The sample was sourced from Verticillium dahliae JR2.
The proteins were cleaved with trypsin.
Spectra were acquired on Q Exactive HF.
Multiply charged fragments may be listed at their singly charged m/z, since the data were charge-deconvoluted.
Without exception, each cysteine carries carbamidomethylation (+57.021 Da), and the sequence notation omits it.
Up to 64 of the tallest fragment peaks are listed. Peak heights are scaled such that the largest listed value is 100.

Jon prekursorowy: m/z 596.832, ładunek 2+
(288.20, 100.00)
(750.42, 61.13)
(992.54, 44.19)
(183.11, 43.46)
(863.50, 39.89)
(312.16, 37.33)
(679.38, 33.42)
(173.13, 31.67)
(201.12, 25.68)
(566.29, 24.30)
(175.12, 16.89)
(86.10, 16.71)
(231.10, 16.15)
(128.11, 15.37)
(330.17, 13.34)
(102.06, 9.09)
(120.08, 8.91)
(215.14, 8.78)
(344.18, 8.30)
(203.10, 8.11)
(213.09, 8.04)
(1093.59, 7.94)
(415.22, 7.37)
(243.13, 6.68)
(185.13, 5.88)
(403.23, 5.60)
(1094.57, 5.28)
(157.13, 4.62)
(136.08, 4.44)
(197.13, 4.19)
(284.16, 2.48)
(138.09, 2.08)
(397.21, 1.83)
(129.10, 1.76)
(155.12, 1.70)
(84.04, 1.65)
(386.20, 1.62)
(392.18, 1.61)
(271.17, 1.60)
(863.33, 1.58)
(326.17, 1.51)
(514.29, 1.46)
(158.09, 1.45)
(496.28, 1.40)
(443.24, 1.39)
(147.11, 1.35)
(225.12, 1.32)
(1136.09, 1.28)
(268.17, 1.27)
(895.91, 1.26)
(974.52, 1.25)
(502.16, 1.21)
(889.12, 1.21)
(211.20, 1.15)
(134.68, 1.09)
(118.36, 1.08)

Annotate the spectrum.
y1 +R = 175.12, y2 +I = 288.20, y3 +D = 403.23, y4 +Y = 566.29, y5 +L = 679.38, y6 +A = 750.42, y7 +L = 863.50, y8 +E = 992.54, y9 +T = 1093.59, b2 +VT = 201.12, b3 +E = 330.17, b4 +L = 443.24, b5 +A = 514.29, y1-NH3 = 158.09, y2-NH3 = 271.17, y3-NH3 = 386.20, y8-H2O = 974.52, b2-H2O = 183.11, b3-H2O = 312.16, b5-H2O = 496.28, a2 = 173.13, int. LA-CO = 157.13, int. LA = 185.13, int. TE-CO = 203.10, int. TE-H2O = 213.09, int. EL-CO = 215.14, int. EL-H2O = 225.12, int. TE = 231.10, int. EL = 243.13, int. TEL-H2O = 326.17, int. TEL = 344.18, int. TELA = 415.22, E-H2O immonium = 84.04, L/I immonium = 86.10, E immonium = 102.06, Y immonium = 136.08

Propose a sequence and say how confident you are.
  VTELALYDIR - very strong, 99%

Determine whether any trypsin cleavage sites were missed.
Missed cleavages: none.

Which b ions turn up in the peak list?
b2, b3, b4 and b5.

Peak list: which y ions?
y1, y2, y3, y4, y5, y6, y7, y8 and y9.

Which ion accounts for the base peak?
Identity of m/z 288.20: y2 - the last 2 residues (IR), charge 1+.